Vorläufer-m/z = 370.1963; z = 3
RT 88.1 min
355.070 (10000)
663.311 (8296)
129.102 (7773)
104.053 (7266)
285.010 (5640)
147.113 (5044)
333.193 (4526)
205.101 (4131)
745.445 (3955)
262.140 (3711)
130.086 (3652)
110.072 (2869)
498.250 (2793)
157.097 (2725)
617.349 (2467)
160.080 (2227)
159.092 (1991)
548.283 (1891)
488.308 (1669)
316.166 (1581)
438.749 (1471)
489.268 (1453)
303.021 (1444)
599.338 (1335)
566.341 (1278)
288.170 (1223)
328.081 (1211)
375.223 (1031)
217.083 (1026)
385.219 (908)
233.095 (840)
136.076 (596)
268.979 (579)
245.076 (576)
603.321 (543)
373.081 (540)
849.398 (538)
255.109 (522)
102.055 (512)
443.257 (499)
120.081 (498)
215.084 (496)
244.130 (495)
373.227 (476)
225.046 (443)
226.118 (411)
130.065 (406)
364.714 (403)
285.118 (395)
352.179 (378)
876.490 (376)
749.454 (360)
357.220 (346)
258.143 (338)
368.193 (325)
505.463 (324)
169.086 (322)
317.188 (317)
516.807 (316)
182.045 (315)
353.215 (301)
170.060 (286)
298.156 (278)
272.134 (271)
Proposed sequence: MTMKELIDK
How sure: 50%
Alternative assignments: MTMKELLDK, 50%
Precursor neutral mass: 1107.567 Da
Peak identities, assuming the first: immonium E at 102.06, immonium M at 104.05, y1-H2O at 129.10, y1-NH3 at 130.09, y1 at 147.11, a2 at 205.10, b2-H2O at 215.08, b2 at 233.10, y2-H2O at 244.13, y2 at 262.14, y6-NH3 2+ at 364.71, y6 2+ at 373.23, y3 at 375.22, y7 2+ at 438.75, y4 at 488.31, y8 2+ at 489.27, y5-H2O at 599.34, y5 at 617.35, y6 at 745.45, y7 at 876.49

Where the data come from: The analysed material came from Homo sapiens. The sample: method: Q Exactive, LC-MS/MS. The proteins had been digested by trypsin. The technique used to fragment the peptides was HCD.